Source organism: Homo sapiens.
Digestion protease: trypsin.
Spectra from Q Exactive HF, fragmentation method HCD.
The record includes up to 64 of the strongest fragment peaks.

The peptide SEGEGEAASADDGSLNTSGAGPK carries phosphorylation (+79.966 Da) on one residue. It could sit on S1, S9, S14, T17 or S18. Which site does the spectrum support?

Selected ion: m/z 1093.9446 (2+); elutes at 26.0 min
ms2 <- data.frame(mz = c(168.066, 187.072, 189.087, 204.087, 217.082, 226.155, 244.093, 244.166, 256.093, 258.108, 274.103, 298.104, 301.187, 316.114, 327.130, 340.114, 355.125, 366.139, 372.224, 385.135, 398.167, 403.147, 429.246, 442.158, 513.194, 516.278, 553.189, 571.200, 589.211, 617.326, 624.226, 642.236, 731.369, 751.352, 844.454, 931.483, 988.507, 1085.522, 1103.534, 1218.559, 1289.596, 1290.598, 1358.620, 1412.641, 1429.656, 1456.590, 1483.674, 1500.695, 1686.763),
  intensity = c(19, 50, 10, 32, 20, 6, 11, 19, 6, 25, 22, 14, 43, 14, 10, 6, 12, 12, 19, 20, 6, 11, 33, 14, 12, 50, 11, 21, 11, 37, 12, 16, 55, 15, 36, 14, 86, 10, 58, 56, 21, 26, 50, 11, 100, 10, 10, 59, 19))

The location is S9: SEGEGEAAS(+79.97)ADDGSLNTSGAGPK. Checked against y(11) at 988.507, y(12) at 1103.534 and y(13) at 1218.559: S9 fits, no fit for S14. b(2) at 217.082, b(3) at 274.103 and b(4) at 403.147 will fit S9 but will not fit S1. The signal assigned to y(11) at 988.507, y(12) at 1103.534 and y(13) at 1218.559 is compatible with S9 and not with T17.

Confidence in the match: 99%
Peak labels: 1429.656 y(16)-H3PO4, 988.507 y(11), 1500.695 y(17)-H3PO4, 1103.534 y(12), 1218.559 y(13), 731.369 y(8), 187.072 EG internal, 1358.620 y(15)-H3PO4, 516.278 y(6), 301.187 y(3), 617.326 y(7), 844.454 y(9), 429.246 y(5), 1290.598 y(14)+i, 258.108 GEA internal, 274.103 b(3), 571.200 b(6)-H2O, 1289.596 y(14), 385.135 b(4)-H2O, 217.082 b(2), 372.224 y(4), 244.166 y(2), 1686.763 y(19)-H3PO4, 642.236 b(7)-H2O, 931.483 y(10), 298.104 EGE-H2O internal, 316.114 EGE internal, 442.158 b(5)-H2O, 244.093 GEG internal, 403.147 b(4), 589.211 b(6), 189.087 a(2), 1456.590 y(15), 1085.522 y(12)-H2O, 226.155 y(2)-H2O, 256.093 b(3)-H2O